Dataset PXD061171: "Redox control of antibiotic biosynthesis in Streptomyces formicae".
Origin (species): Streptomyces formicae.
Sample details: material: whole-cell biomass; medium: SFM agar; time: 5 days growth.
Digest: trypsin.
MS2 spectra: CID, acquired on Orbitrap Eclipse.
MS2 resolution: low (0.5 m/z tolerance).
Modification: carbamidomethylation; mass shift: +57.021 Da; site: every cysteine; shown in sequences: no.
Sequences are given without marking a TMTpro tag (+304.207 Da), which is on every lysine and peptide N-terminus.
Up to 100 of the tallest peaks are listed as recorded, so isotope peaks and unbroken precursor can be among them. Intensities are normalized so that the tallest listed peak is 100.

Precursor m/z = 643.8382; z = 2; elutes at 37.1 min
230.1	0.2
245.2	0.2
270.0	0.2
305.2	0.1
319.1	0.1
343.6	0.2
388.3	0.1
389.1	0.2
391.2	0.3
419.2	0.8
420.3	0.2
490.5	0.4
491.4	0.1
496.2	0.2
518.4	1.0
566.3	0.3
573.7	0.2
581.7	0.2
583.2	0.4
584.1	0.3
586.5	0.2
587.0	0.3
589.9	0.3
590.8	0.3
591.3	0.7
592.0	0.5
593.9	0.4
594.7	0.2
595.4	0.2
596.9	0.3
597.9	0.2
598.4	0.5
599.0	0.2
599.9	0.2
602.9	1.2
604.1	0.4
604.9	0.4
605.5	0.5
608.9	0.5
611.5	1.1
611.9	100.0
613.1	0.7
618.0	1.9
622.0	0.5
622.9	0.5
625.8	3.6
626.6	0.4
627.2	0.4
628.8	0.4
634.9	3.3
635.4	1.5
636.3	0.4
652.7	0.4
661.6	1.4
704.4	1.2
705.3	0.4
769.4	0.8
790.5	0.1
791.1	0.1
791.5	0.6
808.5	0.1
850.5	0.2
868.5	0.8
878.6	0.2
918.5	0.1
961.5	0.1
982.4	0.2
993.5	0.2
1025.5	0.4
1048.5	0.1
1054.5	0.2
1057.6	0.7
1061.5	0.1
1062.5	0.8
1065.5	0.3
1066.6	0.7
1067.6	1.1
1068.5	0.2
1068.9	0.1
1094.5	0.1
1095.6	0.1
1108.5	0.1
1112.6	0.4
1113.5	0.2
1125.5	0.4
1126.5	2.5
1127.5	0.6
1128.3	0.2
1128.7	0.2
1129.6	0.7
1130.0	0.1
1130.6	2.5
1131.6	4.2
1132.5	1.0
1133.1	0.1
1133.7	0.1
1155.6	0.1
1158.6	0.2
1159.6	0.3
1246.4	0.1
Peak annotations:
634.9: prec-H2O++
Match: NVSVSSM[Oxidation]SR (0.60)